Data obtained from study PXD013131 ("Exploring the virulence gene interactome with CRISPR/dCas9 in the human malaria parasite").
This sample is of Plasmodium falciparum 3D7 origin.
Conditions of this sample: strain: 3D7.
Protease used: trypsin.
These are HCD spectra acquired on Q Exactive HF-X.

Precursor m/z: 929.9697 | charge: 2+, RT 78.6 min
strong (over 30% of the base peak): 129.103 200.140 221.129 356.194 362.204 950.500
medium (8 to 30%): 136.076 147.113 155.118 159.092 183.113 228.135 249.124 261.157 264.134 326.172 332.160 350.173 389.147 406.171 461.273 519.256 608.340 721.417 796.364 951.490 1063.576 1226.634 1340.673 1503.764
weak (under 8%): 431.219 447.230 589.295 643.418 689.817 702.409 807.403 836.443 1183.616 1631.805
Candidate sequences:
1. NIQYNYINDLFVTNK [99%]
Calculated mass: 1857.9261 Da
Precursor error: -0.7 ppm
Share of listed intensity explained: 72%
Protein: Uncharacterized protein (PF3D7_1459400, Q8IKN7)
Position in protein: 227-241
Taxon: Plasmodium falciparum
Order not shown by the fragments: N1-I2
Identified fragments: y1 = 147.113, y2 = 261.157, y3 = 362.204, y4 = 461.273, y5 = 608.340, y6 = 721.417, y7 = 836.443, y8 = 950.500, y9 = 1063.576, y10 = 1226.634, y11 = 1340.673, y12 = 1503.764, y13 = 1631.805, b2 = 228.135, b3 = 356.194, b4 = 519.256, b6 = 796.364, y1-18 = 129.103, y13-18^2 = 807.403, a2 = 200.140, internal-QYN = 406.171, immonium Y = 136.076